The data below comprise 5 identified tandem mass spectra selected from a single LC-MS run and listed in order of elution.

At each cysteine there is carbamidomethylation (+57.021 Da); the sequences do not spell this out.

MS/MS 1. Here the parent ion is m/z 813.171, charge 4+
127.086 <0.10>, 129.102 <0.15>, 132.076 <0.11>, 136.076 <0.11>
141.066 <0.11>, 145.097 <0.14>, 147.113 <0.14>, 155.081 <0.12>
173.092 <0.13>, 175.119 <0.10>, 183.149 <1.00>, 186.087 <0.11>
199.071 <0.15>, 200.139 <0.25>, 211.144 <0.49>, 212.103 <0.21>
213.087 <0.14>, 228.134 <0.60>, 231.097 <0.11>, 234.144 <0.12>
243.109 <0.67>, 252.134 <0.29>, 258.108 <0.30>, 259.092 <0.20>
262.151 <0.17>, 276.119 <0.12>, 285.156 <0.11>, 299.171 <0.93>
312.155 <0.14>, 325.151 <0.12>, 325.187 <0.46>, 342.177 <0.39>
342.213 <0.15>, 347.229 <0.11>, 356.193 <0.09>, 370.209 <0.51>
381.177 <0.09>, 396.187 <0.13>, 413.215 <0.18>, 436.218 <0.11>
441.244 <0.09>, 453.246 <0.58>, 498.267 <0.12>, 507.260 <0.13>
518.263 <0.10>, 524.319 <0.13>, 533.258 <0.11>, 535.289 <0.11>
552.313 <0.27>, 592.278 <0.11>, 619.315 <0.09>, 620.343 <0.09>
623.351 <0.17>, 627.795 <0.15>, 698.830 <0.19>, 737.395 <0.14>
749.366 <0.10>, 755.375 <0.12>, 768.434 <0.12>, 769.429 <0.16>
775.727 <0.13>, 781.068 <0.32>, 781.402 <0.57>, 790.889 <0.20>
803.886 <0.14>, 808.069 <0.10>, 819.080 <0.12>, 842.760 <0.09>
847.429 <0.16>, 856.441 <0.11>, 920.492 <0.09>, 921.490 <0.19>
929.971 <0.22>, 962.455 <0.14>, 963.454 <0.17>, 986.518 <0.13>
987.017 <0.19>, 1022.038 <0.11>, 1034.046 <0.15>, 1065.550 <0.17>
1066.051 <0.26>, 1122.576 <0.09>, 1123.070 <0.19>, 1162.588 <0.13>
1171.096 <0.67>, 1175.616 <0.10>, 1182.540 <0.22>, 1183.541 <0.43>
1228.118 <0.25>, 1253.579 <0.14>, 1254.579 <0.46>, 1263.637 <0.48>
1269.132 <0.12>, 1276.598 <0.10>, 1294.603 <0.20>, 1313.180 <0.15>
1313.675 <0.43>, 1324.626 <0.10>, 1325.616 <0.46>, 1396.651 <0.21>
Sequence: ATPLNQVANPNSAIFGGARPREEVVQKEQE, probability 0.90
Explained intensity: 44%
Peak annotations:
a2: 145.097
b2-H2O: 155.081
b2: 173.092
internal GGA: 186.087
b3-H2O: 252.134
y2-H2O: 258.108
y2-NH3: 259.092
y2: 276.119
internal VAN: 285.156
internal QVA: 299.171
internal PLN: 325.187
internal NQV: 342.177
internal LNQ: 356.193
internal NQVA: 413.215
internal PLNQ: 453.246
y4: 533.258
internal PLNQV: 552.313
internal PLNQVA: 623.351
y21+++: 781.068
y21+++ iso1: 781.402
y22+++: 819.080
y23+++: 842.760
y15-H2O++: 847.429
y15++: 856.441
y16++: 929.971
y17++: 986.518
y17++ iso1: 987.017
y18++: 1022.038
y19++: 1065.550
y19++ iso1: 1066.051
y20++: 1122.576
b22-NH3++: 1123.070
y21-NH3++: 1162.588
y21++: 1171.096
y22++: 1228.118
y23++: 1263.637
y24++: 1313.180
y24++ iso1: 1313.675

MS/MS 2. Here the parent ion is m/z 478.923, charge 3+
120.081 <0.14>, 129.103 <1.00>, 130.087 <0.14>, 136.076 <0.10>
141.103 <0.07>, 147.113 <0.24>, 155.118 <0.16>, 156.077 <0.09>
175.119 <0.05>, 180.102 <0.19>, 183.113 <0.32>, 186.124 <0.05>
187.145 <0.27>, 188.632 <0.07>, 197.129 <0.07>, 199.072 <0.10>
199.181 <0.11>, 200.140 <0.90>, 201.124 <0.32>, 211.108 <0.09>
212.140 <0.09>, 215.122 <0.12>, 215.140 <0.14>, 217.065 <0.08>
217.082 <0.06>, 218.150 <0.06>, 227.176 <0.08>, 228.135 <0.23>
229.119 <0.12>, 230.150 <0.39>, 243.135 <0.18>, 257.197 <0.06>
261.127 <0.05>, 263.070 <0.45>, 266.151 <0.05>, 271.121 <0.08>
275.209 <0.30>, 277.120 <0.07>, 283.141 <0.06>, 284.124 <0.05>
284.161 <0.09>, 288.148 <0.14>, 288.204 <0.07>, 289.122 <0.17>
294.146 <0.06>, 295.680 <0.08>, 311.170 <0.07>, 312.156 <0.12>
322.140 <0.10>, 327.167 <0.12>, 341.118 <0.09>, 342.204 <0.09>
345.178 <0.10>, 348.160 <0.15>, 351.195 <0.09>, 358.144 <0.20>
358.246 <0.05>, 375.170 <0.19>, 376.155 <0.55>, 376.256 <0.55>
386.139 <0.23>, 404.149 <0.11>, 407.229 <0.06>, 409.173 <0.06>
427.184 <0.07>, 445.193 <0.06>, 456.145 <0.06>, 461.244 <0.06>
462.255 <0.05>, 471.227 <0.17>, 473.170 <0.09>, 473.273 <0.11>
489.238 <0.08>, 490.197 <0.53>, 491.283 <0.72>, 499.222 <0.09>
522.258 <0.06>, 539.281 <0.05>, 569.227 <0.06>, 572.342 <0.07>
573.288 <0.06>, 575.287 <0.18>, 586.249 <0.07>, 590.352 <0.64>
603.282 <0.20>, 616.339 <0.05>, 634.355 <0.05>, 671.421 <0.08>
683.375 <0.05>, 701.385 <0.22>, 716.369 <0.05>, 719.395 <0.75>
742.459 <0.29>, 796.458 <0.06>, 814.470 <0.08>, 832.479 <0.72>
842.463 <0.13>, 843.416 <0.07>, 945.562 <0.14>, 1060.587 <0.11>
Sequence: NLM[+15.9949]DILEVDTKK, probability 0.99
Explained intensity: 71%
Peak annotations:
y1-H2O: 129.103
y1-NH3: 130.087
y1: 147.113
y3++: 188.632
internal DT-H2O: 199.072
internal IL-CO: 199.181
a2: 200.140
internal DI-CO: 201.124
b2-NH3: 211.108
internal TK-H2O: 212.140
internal LE-CO: 215.140
internal DT: 217.082
internal IL: 227.176
b2: 228.135
internal DI: 229.119
internal TK: 230.150
internal LE: 243.135
y2-H2O: 257.197
internal LM[+15.9949]: 261.127
internal M[+15.9949]D: 263.070
y2: 275.209
y5++: 295.680
b3-CH4SO: 311.170
internal DTK-H2O: 327.167
internal DIL: 342.204
internal DTK: 345.178
y6-H2O++: 351.195
b3-NH3: 358.144
y3-H2O: 358.246
b3: 375.170
internal LM[+15.9949]D: 376.155
y3: 376.256
internal EVDT: 445.193
b4-NH3: 473.170
y4-H2O: 473.273
internal LM[+15.9949]DI: 489.238
b4: 490.197
y4: 491.283
b5-CH4SO: 539.281
y5-H2O: 572.342
a5: 575.287
b5-NH3: 586.249
y5: 590.352
b5: 603.282
y6-H2O: 701.385
b6: 716.369
y6: 719.395
y7-H2O: 814.470
y7: 832.479
y8: 945.562
y9: 1060.587

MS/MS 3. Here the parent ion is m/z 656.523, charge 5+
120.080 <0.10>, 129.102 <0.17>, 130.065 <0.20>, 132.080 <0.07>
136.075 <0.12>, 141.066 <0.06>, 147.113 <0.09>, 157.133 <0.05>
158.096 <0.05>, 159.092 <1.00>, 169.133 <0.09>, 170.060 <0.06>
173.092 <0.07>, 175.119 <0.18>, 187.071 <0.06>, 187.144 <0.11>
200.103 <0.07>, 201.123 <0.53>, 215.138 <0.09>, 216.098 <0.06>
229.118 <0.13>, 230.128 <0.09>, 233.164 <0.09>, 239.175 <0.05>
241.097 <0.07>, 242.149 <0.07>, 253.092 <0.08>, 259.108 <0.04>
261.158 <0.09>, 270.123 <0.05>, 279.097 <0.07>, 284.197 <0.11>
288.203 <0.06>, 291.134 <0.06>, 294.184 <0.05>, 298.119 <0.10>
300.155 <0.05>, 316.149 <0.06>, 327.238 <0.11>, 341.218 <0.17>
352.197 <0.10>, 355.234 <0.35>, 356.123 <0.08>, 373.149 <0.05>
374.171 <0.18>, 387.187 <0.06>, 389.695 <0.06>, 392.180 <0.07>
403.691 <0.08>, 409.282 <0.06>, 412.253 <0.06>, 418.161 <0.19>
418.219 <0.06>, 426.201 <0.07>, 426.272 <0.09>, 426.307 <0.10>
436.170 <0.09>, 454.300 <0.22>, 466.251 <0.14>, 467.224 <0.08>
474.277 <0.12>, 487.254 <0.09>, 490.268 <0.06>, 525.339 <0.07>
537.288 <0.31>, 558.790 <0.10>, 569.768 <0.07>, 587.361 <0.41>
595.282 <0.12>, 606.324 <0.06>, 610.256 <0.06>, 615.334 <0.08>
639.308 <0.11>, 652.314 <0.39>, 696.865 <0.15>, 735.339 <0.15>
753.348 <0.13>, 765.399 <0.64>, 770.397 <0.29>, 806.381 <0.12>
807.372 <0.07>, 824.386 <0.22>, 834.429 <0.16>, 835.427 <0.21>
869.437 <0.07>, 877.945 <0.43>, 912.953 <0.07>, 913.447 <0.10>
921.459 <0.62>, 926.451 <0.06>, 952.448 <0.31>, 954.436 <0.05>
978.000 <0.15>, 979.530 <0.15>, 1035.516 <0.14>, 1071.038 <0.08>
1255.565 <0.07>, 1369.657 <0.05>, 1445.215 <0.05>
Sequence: TLHDQGTAQWADLSSQFYLREEDIGKNR, probability 0.99
Explained intensity: 53%
Peak annotations:
imm F: 120.080
imm Y: 136.075
imm W: 159.092
internal TA: 173.092
y1: 175.119
internal AD: 187.071
a2: 187.144
internal AQ: 200.103
internal LS: 201.123
b2: 215.138
internal SQ: 216.098
internal DL: 229.118
internal HD: 253.092
y5++: 294.184
internal ADL: 300.155
internal DLS: 316.149
b3: 352.197
internal WAD: 373.149
internal ADLS: 387.187
b8-H2O++: 403.691
b4: 467.224
y4: 474.277
y9++: 558.790
b10++: 569.768
y5: 587.361
b5: 595.282
y10-H2O++: 606.324
y10++: 615.334
y11++: 696.865
b7-H2O: 735.339
b7: 753.348
y12++: 770.397
b15++: 806.381
b8: 824.386
y13++: 834.429
y14-NH3++: 869.437
y14++: 877.945
y15-NH3++: 912.953
y15-NH3++ iso1: 913.447
y15++: 921.459
b9: 952.448
y16++: 978.000
y17++: 1035.516
y18++: 1071.038

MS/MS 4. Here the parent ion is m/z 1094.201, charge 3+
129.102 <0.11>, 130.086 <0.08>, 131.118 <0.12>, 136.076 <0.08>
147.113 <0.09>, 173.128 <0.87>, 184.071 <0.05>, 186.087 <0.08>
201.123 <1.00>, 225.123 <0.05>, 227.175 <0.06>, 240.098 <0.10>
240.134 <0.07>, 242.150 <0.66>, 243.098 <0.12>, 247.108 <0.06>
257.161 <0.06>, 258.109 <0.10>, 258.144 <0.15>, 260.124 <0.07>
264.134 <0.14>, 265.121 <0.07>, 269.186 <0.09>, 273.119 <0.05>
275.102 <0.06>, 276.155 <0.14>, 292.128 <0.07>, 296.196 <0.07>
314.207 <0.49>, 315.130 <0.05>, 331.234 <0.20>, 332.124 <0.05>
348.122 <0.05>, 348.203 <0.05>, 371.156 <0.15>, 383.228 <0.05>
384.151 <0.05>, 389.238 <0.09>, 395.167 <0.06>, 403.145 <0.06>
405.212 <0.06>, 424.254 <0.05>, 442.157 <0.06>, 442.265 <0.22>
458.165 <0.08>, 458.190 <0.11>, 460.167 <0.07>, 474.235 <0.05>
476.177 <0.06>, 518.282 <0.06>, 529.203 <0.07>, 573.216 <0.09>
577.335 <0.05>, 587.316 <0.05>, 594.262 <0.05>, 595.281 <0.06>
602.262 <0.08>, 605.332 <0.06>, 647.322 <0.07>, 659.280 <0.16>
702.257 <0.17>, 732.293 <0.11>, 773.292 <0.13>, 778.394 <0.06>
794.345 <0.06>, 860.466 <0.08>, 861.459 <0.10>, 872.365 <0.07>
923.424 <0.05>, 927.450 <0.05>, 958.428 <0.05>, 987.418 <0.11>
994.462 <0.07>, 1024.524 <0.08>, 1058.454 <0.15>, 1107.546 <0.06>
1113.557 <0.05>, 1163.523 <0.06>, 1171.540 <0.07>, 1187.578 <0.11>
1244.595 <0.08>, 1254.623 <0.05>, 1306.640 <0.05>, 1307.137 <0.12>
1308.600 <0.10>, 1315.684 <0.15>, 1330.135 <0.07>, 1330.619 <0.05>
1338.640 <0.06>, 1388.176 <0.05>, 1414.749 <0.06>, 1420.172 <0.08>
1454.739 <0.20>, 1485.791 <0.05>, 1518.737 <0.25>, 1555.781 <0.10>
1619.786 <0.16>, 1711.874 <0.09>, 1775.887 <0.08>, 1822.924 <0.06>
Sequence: SLLQYGGSANAESVQGVTPLHLAAQEGHAEM[+15.9949]V, probability 0.90
Explained intensity: 52%
Peak annotations:
imm Y: 136.076
a2: 173.128
b2: 201.123
internal GVT-H2O: 240.134
internal GVT: 258.144
y2: 265.121
internal SAN: 273.119
b3-H2O: 296.196
b3: 314.207
internal NAE: 315.130
internal AEM[+15.9949]: 348.122
internal PLH: 348.203
internal EGHA: 395.167
internal LQY: 405.212
b4-H2O: 424.254
b4: 442.265
a5: 577.335
b5-H2O: 587.316
y6-CH4SO: 595.281
y5: 602.262
b5: 605.332
y6: 659.280
y9-CH4SO: 923.424
y9: 987.418
y10-CH4SO: 994.462
y10: 1058.454
y11-CH4SO: 1107.546
y11: 1171.540
y12-CH4SO: 1244.595
y27-CH4SO++: 1306.640
y27-CH4SO++ iso1: 1307.137
y12: 1308.600
y27-NH3++: 1330.135
y27++: 1338.640
y28-CH4SO++: 1388.176
y28++: 1420.172
y14-CH4SO: 1454.739
y14: 1518.737
y15-CH4SO: 1555.781
y15: 1619.786
y17-CH4SO: 1711.874
y17: 1775.887

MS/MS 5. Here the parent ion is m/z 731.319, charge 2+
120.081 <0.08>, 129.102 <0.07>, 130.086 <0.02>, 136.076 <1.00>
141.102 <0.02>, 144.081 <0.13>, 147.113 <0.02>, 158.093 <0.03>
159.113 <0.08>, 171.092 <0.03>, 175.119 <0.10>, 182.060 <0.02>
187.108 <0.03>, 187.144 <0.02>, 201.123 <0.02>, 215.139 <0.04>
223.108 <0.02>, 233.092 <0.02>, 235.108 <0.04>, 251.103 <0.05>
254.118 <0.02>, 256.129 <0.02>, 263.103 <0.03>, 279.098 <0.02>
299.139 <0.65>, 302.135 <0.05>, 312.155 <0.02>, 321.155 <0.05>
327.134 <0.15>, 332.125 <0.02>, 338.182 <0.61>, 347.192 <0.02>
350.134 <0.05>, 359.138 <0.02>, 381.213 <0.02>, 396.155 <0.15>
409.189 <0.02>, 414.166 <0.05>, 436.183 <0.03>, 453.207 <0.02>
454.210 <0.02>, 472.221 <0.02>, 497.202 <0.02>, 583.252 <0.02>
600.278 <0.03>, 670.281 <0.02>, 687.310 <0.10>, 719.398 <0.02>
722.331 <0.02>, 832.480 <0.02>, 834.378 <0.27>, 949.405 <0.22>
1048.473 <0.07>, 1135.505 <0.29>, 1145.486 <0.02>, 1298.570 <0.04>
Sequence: YYSVDFSFDYR, probability 0.99
Explained intensity: 88%
Peak annotations:
imm F: 120.081
imm Y: 136.076
y1-NH3: 158.093
internal SV-CO: 159.113
y1: 175.119
internal SV: 187.108
internal YS-CO: 223.108
internal YS-H2O: 233.092
internal FS: 235.108
internal YS: 251.103
internal DF: 263.103
internal DY: 279.098
a2: 299.139
internal SVD: 302.135
y2-NH3: 321.155
b2: 327.134
internal DFS-H2O: 332.125
y2: 338.182
internal DFS: 350.134
b3-H2O: 396.155
b3: 414.166
y3-NH3: 436.183
y3: 453.207
internal DFSF: 497.202
y4-NH3: 583.252
y4: 600.278
y5-NH3: 670.281
y5: 687.310
y6: 834.378
y7: 949.405
y8: 1048.473
y9: 1135.505
y10: 1298.570

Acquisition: Sample: Homo sapiens. The sample: clinical group: histologically normal; time: fetal; material: liver; extract: basic reversed-phase peptide fractionation; method: basic reversed-phase fractionation, LTQ Orbitrap Elite; fraction: 21. Peptide fragmentation: HCD.